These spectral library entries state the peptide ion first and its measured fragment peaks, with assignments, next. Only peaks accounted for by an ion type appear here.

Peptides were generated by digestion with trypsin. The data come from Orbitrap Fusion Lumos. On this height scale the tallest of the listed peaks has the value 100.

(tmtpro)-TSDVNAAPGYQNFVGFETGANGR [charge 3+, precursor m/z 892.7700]
{155.081, 13} = PG internal;
{318.143, 13} = PGY internal;
{346.183, 17} = y3;
{446.201, 26} = y9-NH3²⁺;
{575.288, 24} = y6;
{608.318, 98} = b3;
{704.328, 31} = y7;
{707.318, 19} = PGYQNF internal;
{707.388, 69} = b4;
{821.429, 49} = b5;
{851.401, 15} = y8;
{857.403, 18} = y16²⁺;
{908.420, 93} = y9;
{935.504, 21} = a7;
{963.502, 100} = b7;
{1007.485, 54} = y10;
{1154.557, 22} = y11;
{1268.598, 25} = y12;
{1396.645, 16} = y13;
{1713.790, 28} = y16;
{1714.793, 46} = y16 13C
Estimated confidence: very strong

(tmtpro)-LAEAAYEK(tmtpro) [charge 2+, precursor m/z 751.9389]
{136.075, 31} = immonium Y;
{305.214, 50} = whole tag;
{390.303, 40} = a1;
{418.298, 100} = b1;
{451.319, 96} = y1;
{489.335, 49} = b2;
{562.351, 10} = y2-H2O;
{580.362, 96} = y2;
{590.385, 12} = a3;
{618.377, 73} = b3;
{689.414, 83} = b4;
{742.931, 15} = parent-H2O²⁺;
{743.425, 63} = y3;
{760.451, 93} = b5;
{814.460, 65} = y4;
{885.498, 51} = y5;
{895.518, 10} = a6;
{923.514, 46} = b6;
{1014.539, 32} = y6;
{1052.555, 45} = b7;
{1068.546, 11} = y7-NH3;
{1085.578, 61} = y7
Estimated confidence: very strong

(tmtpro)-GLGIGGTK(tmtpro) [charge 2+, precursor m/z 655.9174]
{305.214, 31} = whole tag;
{362.235, 32} = b1;
{447.325, 23} = a2;
{451.320, 56} = y1;
{475.319, 38} = b2;
{532.340, 52} = b3;
{552.363, 17} = y2;
{609.388, 31} = y3;
{617.429, 27} = a4;
{645.424, 55} = b4;
{646.911, 13} = parent-H2O²⁺;
{666.409, 100} = y4;
{702.448, 19} = b5;
{759.469, 16} = b6;
{779.497, 15} = y5;
{836.513, 49} = y6;
{860.514, 24} = b7;
{949.598, 17} = y7
Estimated confidence: very strong

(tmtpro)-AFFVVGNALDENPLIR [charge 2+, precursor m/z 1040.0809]
{175.118, 14} = y1;
{348.255, 21} = a1;
{376.250, 100} = b1;
{481.312, 14} = y4-NH3;
{495.326, 13} = a2;
{498.337, 38} = y4;
{523.318, 67} = b2;
{612.380, 44} = y5;
{642.390, 30} = a3;
{670.388, 78} = b3;
{741.419, 96} = y6;
{769.458, 75} = b4;
{868.525, 66} = b5;
{925.542, 27} = b6;
{1031.568, 27} = parent-NH3²⁺;
{1110.635, 14} = b8;
{1154.619, 18} = y10;
{1211.633, 93} = y11;
{1310.703, 80} = y12;
{1338.723, 18} = b10;
{1409.772, 57} = y13;
{1556.841, 49} = y14;
{1703.911, 34} = y15;
{1774.922, 21} = b14-NH3
Estimated confidence: very strong

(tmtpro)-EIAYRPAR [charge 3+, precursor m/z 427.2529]
{136.075, 25} = immonium Y;
{175.118, 58} = y1;
{241.646, 3} = y4-NH3²⁺;
{305.215, 8} = whole tag;
{325.197, 8} = y3-H2O;
{326.182, 30} = y3-NH3;
{343.208, 84} = y3;
{367.208, 14} = y6²⁺;
{391.209, 7} = AYR internal;
{406.261, 10} = a1;
{423.750, 92} = y7²⁺;
{434.256, 90} = b1;
{469.273, 12} = b5²⁺;
{482.282, 24} = y4-NH3;
{547.341, 57} = b2;
{618.377, 34} = b3;
{645.345, 70} = y5-NH3;
{662.371, 7} = y5;
{716.382, 100} = y6-NH3;
{733.407, 20} = y6;
{781.439, 5} = b4;
{829.465, 65} = y7-NH3;
{846.493, 14} = y7
Estimated confidence: very strong

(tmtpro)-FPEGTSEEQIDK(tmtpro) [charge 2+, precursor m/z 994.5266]
{305.213, 35} = whole tag;
{424.288, 40} = a1;
{451.319, 51} = y1;
{452.283, 100} = b1;
{566.345, 28} = y2;
{678.376, 13} = b3;
{679.430, 20} = y3;
{735.399, 8} = b4;
{768.894, 22} = y11²⁺;
{807.487, 18} = y4;
{836.448, 6} = b5;
{936.533, 9} = y5;
{985.521, 12} = parent-H2O²⁺;
{1052.525, 11} = b7;
{1065.577, 9} = y6;
{1181.561, 10} = b8;
{1253.644, 6} = y8;
{1309.615, 14} = b9;
{1310.676, 11} = y9;
{1422.707, 8} = b10;
{1536.770, 59} = y11;
{1537.751, 21} = b11
Estimated confidence: very strong